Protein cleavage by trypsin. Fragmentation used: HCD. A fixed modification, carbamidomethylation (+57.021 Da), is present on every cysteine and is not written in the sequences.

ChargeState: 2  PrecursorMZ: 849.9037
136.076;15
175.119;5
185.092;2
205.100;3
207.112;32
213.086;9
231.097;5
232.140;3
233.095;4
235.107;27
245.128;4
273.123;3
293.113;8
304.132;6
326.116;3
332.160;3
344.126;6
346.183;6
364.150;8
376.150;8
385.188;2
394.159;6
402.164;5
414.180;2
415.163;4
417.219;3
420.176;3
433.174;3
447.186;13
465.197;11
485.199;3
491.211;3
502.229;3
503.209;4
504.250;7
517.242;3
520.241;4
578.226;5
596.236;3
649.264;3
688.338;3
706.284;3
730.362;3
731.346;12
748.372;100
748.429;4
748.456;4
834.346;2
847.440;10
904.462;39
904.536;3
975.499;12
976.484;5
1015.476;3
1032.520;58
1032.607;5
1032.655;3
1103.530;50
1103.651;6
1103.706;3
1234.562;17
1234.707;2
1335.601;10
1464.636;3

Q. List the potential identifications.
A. AYETMAGAGVPFSANGR, 99%

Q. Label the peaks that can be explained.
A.
- imm. Y, 136.076
- y1, 175.119
- internal TM-CO, 205.100
- a2, 207.112
- internal ET-H2O, 213.086
- internal ET, 231.097
- y2, 232.140
- internal TM, 233.095
- b2, 235.107
- internal PF, 245.128
- internal YE, 293.113
- internal TMA, 304.132
- internal PFS, 332.160
- y3, 346.183
- b3, 364.150
- internal YET-H2O, 376.150
- internal YET, 394.159
- y4, 417.219
- internal ETMA, 433.174
- b4-H2O, 447.186
- b4, 465.197
- y5, 504.250
- internal PFSAN, 517.242
- b5-H2O, 578.226
- b5, 596.236
- b6-H2O, 649.264
- b7-H2O, 706.284
- y7-H2O, 730.362
- y7-NH3, 731.346
- y7, 748.372
- b9-H2O, 834.346
- y8, 847.440
- y9, 904.462
- y10, 975.499
- y11, 1032.520
- b14-H2O, 1335.601

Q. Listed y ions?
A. y1, y2, y3, y4, y5, y7, y8, y9, y10 and y11.

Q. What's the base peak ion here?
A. What appears at m/z 748.372 is y7, namely the last 7 residues (PFSANGR), charge 1+.

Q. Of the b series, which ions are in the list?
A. b2, b3, b4 and b5.

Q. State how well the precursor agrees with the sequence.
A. m/z (calc) = 849.8989; error = +5.7 ppm.